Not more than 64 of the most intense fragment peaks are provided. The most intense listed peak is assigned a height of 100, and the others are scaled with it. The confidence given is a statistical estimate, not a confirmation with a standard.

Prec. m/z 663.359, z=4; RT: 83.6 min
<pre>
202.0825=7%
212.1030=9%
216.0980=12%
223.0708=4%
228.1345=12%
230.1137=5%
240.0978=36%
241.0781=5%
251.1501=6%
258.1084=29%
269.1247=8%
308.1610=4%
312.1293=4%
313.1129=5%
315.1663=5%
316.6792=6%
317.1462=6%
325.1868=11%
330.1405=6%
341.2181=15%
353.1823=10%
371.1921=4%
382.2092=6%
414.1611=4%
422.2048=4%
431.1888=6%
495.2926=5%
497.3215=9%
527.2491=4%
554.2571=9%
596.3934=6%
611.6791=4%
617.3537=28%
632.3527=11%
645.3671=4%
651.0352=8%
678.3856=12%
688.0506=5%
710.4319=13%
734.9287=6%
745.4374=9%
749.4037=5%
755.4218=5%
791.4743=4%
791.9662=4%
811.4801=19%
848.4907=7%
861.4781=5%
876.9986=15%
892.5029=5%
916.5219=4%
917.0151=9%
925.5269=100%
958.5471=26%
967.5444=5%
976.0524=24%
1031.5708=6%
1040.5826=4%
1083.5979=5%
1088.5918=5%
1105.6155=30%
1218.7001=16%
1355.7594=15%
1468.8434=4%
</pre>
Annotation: 341.2181 (y3 +PPK), 497.3215 (y4 +R), 596.3934 (y5 +V), 710.4319 (y6 +N), 811.4801 (y7 +T), 958.5471 (y8 +F), 1105.6155 (y9 +F), 1218.7001 (y10 +L), 1355.7594 (y11 +H), 678.3856 (y11(2+)), 1468.8434 (y12 +L), 734.9287 (y12(2+)), 791.4743 (y13(2+) +L), 848.4907 (y14(2+) +N), 876.9986 (y15(2+) +G), 925.5269 (y16(2+) +P), 617.3537 (y16(3+)), 976.0524 (y17(2+) +T), 651.0352 (y17(3+)), 1083.5979 (y19(2+) +SQ), 258.1084 (b2 +EQ), 371.1921 (b3 +I), 1088.5918 (y9-NH3), 916.5219 (y16-H2O(2+)), 917.0151 (y16-NH3(2+)), 967.5444 (y17-NH3(2+)), 1031.5708 (y18-NH3(2+)), 240.0978 (b2-H2O), 353.1823 (b3-H2O), 554.2571 (b5-H2O), 230.1137 (a2), 202.0825 (int. NS), 216.0980 (int. SQ), 228.1345 (int. IN), 251.1501 (int. LH), 269.1247 (int. PGN), 312.1293 (int. NSQ-H2O), 315.1663 (int. INS), 317.1462 (int. SQT), 330.1405 (int. NSQ), 382.2092 (int. PGNL), 431.1888 (int. NSQT), 495.2926 (int. PGNLL), 632.3527 (int. PGNLLH)
Likeliest peptide: EQINSQTPGNLLHLFFTNVRPPK
Confidence in the match: 0.99
Share of listed intensity explained: 84%
Backbone bonds with an ion: 18 of 22
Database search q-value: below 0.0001
Protein: HECT domain E3 ubiquitin protein ligase 4 (Hectd4, E9Q2E4)
Protein positions: 3707-3729
Protein's organism: Mus musculus
Precursor neutral mass: 2649.407 Da

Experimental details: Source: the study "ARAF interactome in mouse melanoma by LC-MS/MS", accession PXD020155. The analysed material came from Mus musculus. The proteins had been digested by trypsin. Instrument: Q Exactive HF-X; fragmentation: HCD.